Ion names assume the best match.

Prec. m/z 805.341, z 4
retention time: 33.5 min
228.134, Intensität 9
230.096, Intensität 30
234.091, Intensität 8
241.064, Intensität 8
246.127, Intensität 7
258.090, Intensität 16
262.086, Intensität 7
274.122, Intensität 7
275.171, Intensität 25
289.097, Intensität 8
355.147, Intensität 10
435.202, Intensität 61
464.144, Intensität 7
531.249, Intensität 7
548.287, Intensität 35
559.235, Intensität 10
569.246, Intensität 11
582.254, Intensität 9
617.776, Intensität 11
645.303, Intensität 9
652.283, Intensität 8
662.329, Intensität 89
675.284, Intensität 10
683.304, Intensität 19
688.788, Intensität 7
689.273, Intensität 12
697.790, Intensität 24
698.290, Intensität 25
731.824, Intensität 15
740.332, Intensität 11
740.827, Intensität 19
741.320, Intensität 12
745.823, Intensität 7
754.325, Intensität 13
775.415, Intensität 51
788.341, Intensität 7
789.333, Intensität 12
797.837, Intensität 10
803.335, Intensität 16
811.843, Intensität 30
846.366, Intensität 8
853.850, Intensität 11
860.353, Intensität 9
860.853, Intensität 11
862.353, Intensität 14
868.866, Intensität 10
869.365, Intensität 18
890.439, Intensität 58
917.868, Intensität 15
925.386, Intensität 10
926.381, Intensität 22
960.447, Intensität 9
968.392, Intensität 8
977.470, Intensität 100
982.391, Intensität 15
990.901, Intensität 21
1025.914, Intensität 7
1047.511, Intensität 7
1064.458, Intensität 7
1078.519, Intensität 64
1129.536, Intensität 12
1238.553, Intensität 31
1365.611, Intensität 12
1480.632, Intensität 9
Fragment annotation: 275.171 (y3) | 435.202 (y4) | 548.287 (y5) | 662.329 (y6) | 775.415 (y7) | 890.439 (y8) | 977.470 (y9) | 1078.519 (y10) | 1238.553 (y11) | 741.320 (y13²⁺) | 258.090 (b2) | 355.147 (b3) | 559.235 (b5) | 788.341 (b7) | 925.386 (b8) | 582.254 (b10²⁺) | 617.776 (b11²⁺) | 697.790 (b12²⁺) | 754.325 (b13²⁺) | 811.843 (b14²⁺) | 869.365 (b15²⁺) | 926.381 (b16²⁺) | 990.901 (b17²⁺) | 645.303 (y6-NH3) | 960.447 (y9-NH3) | 531.249 (y10-NH3²⁺) | 675.284 (y12-H2O²⁺) | 688.788 (b12-H2O²⁺) | 689.273 (b12-NH3²⁺) | 745.823 (b13-NH3²⁺) | 803.335 (b14-NH3²⁺) | 860.353 (b15-H2O²⁺) | 860.853 (b15-NH3²⁺) | 917.868 (b16-NH3²⁺) | 982.391 (b17-NH3²⁺) | 230.096 (a2) | 228.134 (int(IN)) | 234.091 (int(C(+57.02)T-CO)) | 246.127 (int(C(+57.02)I-CO)) | 262.086 (int(C(+57.02)T)) | 274.122 (int(C(+57.02)I)) | 289.097 (int(C(+57.02)GA)) | 464.144 (int(C(+57.02)TSD)) | 698.290 (b12²⁺ M+1)
First choice: C(+57.02)PPGFTQHHTAC(+57.02)IDN(+0.98)NEC(+57.02)TSDINLC(+57.02)GAK
Match confidence: likely
Could also be: C(+57.02)PPGFTQHHTAC(+57.02)IDNN(+0.98)EC(+57.02)TSDINLC(+57.02)GAK [long shot]
These differ only in where the modification sits.
Precursor neutral mass: 3217.335 Da

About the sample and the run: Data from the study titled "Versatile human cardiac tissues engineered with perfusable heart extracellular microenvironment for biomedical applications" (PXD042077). Biological source: Sus scrofa domesticus. Conditions of this sample: material: decellularized heart extracellular matrix hydrogel. Cleaved with trypsin. MS2 spectra: HCD, acquired on Q Exactive HF.